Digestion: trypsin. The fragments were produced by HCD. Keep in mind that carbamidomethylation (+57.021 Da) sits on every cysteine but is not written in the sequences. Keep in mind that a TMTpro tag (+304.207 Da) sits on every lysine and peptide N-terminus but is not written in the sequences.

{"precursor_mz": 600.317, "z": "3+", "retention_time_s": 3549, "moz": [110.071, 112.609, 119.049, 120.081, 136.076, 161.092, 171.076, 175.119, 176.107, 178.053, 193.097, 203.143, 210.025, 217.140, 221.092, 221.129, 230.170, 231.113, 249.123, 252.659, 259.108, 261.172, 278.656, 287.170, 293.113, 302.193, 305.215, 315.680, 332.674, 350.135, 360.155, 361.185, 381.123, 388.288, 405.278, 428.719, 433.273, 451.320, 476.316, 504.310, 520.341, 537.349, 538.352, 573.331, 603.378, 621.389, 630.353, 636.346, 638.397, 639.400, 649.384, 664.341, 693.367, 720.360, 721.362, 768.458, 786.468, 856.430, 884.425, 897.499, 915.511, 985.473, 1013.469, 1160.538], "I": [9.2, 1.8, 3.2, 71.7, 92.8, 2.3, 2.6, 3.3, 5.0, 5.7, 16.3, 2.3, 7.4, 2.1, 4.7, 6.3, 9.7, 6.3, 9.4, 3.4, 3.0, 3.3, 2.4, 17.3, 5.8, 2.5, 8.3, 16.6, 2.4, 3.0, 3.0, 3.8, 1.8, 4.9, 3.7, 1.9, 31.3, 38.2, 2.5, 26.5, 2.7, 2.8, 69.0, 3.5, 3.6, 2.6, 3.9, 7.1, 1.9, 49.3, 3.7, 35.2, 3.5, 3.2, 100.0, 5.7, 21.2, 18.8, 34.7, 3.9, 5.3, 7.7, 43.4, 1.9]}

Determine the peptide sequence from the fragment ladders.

Neutral precursor mass: 1797.929 Da, from m/z 600.317 at charge 3+.

y ladder (C-terminus first), start = water + proton (19.018):
y1 451.320: +432.302 = K(+304.21)
y2 538.352: +87.032 = S
y3 639.400: +101.048 = T
y4 786.468: +147.068 = F
y5 915.511: +129.043 = E
From: last y ion; to: whole peptide (MH+); difference: 883.43 = an unresolved gap

b fragments, read from the N-terminus, starting with one proton (1.007):
b1 433.273: +432.266 = Q with the terminal +304.21
b2 504.310: +71.037 = A
b3 664.341: +160.031 = C(+57.02)
b4 721.362: +57.021 = G
b5 884.425: +163.063 = Y
b6 1013.469: +129.044 = E
b7 1160.538: +147.069 = F
From the last b ion up to MH+ less water: 620.39 = an unresolved gap

Sequence matched: QACGYEFTSK (theoretical mass 1797.922 Da).

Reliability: 99%
Peak identities: immonium F at 120.08, immonium Y at 136.08, int(GY-CO) at 193.10, int(GY) at 221.09, int(FT-CO) at 221.13, int(FT-H2O) at 231.11, int(FT) at 249.12, int(YE) at 293.11, tag ion at 305.22, int(GYE) at 350.14, int(CGY) at 381.12, a(1) at 405.28, b(1) at 433.27, y(1) at 451.32, a(2) at 476.32, b(2) at 504.31, y(2)-H2O at 520.34, y(2) at 538.35, y(3)-H2O at 621.39, a(3) at 636.35, y(3) at 639.40, b(3) at 664.34, a(4) at 693.37, b(4) at 721.36, y(4)-H2O at 768.46, y(4) at 786.47, a(5) at 856.43, b(5) at 884.43, y(5)-H2O at 897.50, y(5) at 915.51, a(6) at 985.47, b(6) at 1013.47, b(7) at 1160.54